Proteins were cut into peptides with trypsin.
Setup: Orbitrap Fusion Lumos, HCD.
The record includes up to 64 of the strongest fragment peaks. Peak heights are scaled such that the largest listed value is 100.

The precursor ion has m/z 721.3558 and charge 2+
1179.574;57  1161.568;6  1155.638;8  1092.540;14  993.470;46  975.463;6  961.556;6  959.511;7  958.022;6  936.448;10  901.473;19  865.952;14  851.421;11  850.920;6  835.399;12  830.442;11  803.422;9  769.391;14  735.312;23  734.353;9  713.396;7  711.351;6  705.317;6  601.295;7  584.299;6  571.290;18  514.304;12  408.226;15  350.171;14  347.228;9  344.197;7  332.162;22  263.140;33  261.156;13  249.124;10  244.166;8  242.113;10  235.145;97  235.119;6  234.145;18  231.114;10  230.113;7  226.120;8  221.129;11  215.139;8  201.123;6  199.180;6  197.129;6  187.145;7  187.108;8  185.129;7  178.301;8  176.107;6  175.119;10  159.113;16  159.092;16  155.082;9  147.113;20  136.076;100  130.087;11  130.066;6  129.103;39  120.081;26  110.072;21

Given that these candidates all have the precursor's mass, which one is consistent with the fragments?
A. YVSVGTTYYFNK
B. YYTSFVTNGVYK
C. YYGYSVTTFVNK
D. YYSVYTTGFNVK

A

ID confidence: almost certain
Marked peaks:
ion	m/z
y1	147.113
y2	261.156
y3	408.226
y4	571.290
y5	734.353
y6	835.399
y7	936.448
y8	993.470
y9	1092.540
y10	1179.574
b2	263.140
b3	350.171
y1-H2O	129.103
y1-NH3	130.087
y8-H2O	975.463
y10-H2O	1161.568
b3-H2O	332.162
a2	235.145
VS-CO internal	159.113
VS internal	187.108
immonium F	120.081
immonium Y	136.076